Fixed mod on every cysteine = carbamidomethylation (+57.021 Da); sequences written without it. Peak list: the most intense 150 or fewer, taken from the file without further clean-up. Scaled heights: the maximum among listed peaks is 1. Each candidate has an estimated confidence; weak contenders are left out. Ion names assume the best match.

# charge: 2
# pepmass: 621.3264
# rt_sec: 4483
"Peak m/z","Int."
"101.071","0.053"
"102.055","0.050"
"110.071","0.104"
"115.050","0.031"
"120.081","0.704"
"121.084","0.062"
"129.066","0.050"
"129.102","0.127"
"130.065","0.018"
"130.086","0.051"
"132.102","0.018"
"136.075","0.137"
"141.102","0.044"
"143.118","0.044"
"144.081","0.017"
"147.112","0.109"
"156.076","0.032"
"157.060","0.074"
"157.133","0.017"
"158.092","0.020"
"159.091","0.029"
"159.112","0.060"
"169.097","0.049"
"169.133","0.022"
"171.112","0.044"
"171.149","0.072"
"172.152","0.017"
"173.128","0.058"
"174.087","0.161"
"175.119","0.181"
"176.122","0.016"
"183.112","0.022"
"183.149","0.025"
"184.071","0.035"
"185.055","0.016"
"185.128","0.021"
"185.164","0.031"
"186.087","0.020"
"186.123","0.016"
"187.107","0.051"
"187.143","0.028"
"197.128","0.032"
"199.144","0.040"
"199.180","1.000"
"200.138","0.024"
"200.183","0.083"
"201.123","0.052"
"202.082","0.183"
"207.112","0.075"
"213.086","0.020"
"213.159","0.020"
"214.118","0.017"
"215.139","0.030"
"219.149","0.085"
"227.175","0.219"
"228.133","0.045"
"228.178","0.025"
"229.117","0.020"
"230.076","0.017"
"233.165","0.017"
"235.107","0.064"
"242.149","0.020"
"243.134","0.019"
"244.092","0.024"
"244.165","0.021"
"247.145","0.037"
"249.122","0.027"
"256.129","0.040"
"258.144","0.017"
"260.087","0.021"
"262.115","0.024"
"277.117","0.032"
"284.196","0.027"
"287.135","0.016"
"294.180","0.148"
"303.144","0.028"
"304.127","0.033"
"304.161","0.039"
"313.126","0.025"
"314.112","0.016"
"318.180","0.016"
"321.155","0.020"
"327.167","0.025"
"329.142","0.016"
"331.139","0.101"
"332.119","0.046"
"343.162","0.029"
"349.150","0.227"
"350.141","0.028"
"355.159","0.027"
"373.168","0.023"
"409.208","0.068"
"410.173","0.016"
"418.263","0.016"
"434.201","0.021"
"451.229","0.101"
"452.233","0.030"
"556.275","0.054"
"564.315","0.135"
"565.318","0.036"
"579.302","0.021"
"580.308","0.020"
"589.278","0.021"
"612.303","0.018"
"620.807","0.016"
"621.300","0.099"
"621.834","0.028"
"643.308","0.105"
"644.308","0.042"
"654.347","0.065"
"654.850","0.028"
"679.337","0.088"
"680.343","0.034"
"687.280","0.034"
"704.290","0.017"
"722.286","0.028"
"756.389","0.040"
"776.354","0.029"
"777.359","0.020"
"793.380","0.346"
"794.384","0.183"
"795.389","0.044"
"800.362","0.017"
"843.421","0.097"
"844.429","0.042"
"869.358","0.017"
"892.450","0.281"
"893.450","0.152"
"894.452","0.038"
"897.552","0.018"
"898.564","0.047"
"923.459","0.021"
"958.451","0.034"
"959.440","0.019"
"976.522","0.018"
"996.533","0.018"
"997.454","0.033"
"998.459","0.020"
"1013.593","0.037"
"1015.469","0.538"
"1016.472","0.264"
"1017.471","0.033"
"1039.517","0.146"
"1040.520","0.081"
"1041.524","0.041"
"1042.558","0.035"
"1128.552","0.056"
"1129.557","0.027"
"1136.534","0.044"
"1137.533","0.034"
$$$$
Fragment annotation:
immonium F	120.081
immonium F 13C	121.084
y1-H2O	129.102
y1-NH3	130.086
IG-CO internal	143.118
y1	147.112
IG internal	171.112
SL-CO internal	173.128
SL-H2O internal	183.112
a2	199.180
a2 13C	200.183
SL internal	201.123
SF-CO internal	207.112
b2	227.175
b2 13C	228.178
SF internal	235.107
GDS internal	260.087
b3	284.196
y2	294.180
IGDS internal	373.168
y3	409.208
FDF internal	410.173
y4	556.275
y5	643.308
y5 13C	644.308
y6	756.389
y7	843.421
y7 13C	844.429
y8	958.451
y9-H2O	997.454
y9-H2O 13C	998.459
y9	1015.469
y9 13C	1016.472
y9 13C2	1017.471
y10	1128.552
y10 13C	1129.557
What it could be:
#1 LIGDSLSFDFK (0.99)
PTMs: none
Chemical formula: C58H88N12O18
Share of listed intensity explained: 44%
Bonds covered: 10 of 10
Source protein: Merlin (NF2, P35240)
Location: 500-510
Taxon: Homo sapiens
Observed mass: 1240.638 Da
Termini: one end was not made by the enzyme
Order not fixed by the main ion series: none

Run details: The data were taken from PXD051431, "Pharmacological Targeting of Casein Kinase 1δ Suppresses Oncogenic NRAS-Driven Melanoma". Organism of origin: Homo sapiens. Conditions of this sample: material: cells; treatment: bait: FLAG-S-USP46; extract: tandem affinity purification (anti-FLAG then S-protein). Digestion: trypsin. Fragment spectra were generated by HCD and measured on Q Exactive.